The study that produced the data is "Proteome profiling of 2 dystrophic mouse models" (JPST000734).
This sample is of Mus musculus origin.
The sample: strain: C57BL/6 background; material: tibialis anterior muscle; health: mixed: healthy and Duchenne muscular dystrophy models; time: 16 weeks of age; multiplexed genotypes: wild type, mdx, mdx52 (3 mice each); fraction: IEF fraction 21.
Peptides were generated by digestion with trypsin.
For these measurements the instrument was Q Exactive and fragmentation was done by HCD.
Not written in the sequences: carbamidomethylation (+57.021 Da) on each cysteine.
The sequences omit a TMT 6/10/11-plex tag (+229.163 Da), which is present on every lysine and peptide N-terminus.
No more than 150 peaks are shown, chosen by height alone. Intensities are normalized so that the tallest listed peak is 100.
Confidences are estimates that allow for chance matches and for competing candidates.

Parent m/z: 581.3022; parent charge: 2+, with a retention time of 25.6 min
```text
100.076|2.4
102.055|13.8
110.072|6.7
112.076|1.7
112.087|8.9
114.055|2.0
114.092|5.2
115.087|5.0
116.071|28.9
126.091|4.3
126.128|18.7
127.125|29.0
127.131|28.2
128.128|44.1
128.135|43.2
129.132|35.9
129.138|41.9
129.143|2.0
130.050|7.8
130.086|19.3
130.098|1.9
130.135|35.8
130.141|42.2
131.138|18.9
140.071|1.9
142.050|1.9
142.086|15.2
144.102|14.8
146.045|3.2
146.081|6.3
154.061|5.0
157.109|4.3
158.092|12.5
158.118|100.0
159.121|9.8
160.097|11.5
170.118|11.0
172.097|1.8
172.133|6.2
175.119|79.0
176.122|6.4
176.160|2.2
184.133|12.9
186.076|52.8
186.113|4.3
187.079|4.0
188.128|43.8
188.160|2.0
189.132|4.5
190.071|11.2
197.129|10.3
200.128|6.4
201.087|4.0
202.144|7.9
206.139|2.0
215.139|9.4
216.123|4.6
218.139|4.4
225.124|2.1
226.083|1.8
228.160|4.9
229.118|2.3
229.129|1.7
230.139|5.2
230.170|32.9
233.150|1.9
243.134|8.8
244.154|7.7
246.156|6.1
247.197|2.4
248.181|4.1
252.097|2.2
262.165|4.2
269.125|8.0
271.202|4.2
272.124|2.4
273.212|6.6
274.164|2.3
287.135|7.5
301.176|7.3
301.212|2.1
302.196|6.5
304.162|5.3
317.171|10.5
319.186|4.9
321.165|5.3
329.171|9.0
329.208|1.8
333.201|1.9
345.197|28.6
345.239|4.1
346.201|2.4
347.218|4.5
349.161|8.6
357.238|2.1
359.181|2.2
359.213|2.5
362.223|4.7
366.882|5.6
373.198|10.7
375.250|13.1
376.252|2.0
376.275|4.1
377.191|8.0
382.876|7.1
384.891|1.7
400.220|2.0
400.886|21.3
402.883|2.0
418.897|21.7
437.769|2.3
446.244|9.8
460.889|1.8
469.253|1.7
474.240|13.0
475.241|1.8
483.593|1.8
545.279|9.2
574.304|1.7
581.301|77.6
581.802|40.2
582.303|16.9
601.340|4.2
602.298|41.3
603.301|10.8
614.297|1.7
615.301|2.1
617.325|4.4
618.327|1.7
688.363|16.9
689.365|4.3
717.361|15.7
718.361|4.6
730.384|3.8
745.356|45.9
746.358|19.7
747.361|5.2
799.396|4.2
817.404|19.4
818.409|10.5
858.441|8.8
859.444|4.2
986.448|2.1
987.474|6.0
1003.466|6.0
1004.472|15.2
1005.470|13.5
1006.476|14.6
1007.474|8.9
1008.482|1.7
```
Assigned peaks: y1 +R 175.12, y2 +E 304.16, y5 +GE[+14.0157]I 617.33, y6 +A 688.36, y7 +E 817.40, b1 +D 345.20, b2 +E 474.24, b3 +A 545.28, b4 +G 602.30, b5 +E[+14.0157] 745.36, b6 +I 858.44, y1-H2O 157.11, y1-NH3 158.09, y2-NH3 287.14, y3-NH3 400.22, y7-H2O 799.40, a2 446.24, a4 574.30, a5 717.36, prec++ 581.30, int AGE[+14.0157] 272.12, imm(E) 102.06, imm(R-NH3) 112.09, whole tag 230.17, reporter 126.13, reporter 127.13, reporter 127.13, reporter 128.13, reporter 128.14, reporter 129.13, reporter 129.14, reporter 129.14, reporter 130.14, reporter 130.14, reporter 131.14, y1 M+1 176.12, b1 M+1 346.20, b2 M+1 475.24, prec++ M+1 581.80, prec++ M+2 582.30, b4 M+1 603.30, y5 M+1 618.33, y6 M+1 689.37, a5 M+1 718.36, b5 M+1 746.36, b5 M+2 747.36, y7 M+1 818.41, b6 M+1 859.44
Sequences that fit: {"DEAGE[+14.0157]IER": 0.90}
PTMs: methylation on E5
Precursor mass error: +1.9 ppm
Matched intensity: 54%
Protein's organism: Mus musculus
Measured neutral mass: 1160.590 Da